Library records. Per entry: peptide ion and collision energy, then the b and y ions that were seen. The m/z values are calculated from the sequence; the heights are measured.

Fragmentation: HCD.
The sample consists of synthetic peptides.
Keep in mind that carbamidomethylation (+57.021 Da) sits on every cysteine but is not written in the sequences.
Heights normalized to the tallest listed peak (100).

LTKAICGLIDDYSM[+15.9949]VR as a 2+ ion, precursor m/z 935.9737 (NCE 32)
175.119 22 y1+
215.139 7 b2+
343.234 30 b3+
414.271 100 b4+
527.355 43 b5+
671.318 38 y5+
687.386 10 b6+
744.407 8 b7+
786.345 29 y6+
828.908 32 y14++
857.491 8 b8+
901.372 32 y7+
1014.456 34 y8+
1085.602 5 b10+
1127.540 8 y9+
1184.562 56 y10+
1344.592 82 y11+
1457.676 37 y12+
1528.713 26 y13+

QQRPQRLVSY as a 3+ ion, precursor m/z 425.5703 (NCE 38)
182.081 100 y1+
269.113 32 y2+
397.723 17 b6++
454.265 8 b7++
503.799 3 b8++
509.793 10 y8++
510.278 12 b4+
547.315 8 b9++
573.823 15 y9++
637.367 5 y5+
638.337 10 b5+
862.478 18 y7+

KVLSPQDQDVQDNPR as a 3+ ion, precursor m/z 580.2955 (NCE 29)
175.119 3 y1+
228.171 3 b2+
272.172 18 y2+
315.154 7 y5++
327.203 3 b6++
341.255 29 b3+
364.688 6 y6++
384.716 3 b7++
386.215 22 y3+
428.287 27 b4+
501.242 41 y4+
506.259 9 b9++
525.340 4 b5+
555.793 3 b10++
629.300 100 y5+
653.398 16 b6+
656.300 21 y11++
699.816 9 y12++
728.369 30 y6+
768.425 14 b7+
843.396 39 y7+
896.484 4 b8+
971.454 6 y8+
1011.511 34 b9+
1086.481 9 y9+
1110.579 6 b10+

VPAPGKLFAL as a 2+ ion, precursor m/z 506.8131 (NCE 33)
132.102 7 y1+
197.128 26 b2+
203.139 5 y2+
268.166 11 b3+
373.234 51 y7++
408.753 2 y8++
457.279 19 y9++
591.386 3 y5+
648.408 8 y6+
745.461 100 y7+
810.487 2 b8+
816.498 27 y8+
881.524 1 b9+
913.551 9 y9+

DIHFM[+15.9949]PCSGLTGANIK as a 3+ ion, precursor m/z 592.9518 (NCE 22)
147.113 4 y1+
229.118 2 b2+
260.197 1 y2+
302.177 20 y6++
330.644 4 b5++
358.719 6 y7++
366.177 3 b3+
374.240 3 y3+
379.171 4 b6++
430.745 4 y9++
445.277 6 y4+
459.186 18 b7++
502.298 50 y5+
502.702 17 b8++
513.246 3 b4+
531.213 20 b9++
559.287 36 y11++
587.755 23 b10++
603.346 100 y6+
638.278 24 b11++
660.281 44 b5+
666.789 1 b12++
706.339 1 y13++
716.430 15 y7+
757.334 2 b6+
773.452 32 y8+
774.869 2 y14++
815.871 1 b15++
860.484 37 y9+
917.364 8 b7+
1004.396 5 b8+
1020.514 2 y10+
1061.418 35 b9+
1117.567 1 y11+
1174.502 9 b10+